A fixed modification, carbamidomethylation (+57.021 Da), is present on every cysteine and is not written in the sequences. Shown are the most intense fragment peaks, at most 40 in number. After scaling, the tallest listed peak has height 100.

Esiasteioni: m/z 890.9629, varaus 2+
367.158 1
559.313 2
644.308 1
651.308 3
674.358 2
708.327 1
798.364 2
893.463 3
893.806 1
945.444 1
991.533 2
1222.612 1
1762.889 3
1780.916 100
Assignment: KTFGNEIVAFDLNANK
Assignment confidence: 60%
Measured neutral mass: 1779.911 Da
What each peak is:
367.158 1 <?>
559.313 2 <y5>
644.308 1 <?>
651.308 3 <?>
674.358 2 <y6>
708.327 1 <?>
798.364 2 <?>
893.463 3 <?>
893.806 1 <?>
945.444 1 <?>
991.533 2 <y9>
1222.612 1 <b11>
1762.889 3 <?>
1780.916 100 <prec>

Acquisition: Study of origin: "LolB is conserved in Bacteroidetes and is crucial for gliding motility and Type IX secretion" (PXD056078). The biological material was derived from Flavobacterium johnsoniae. Proteins were digested with trypsin. Recorded on timsTOF Pro.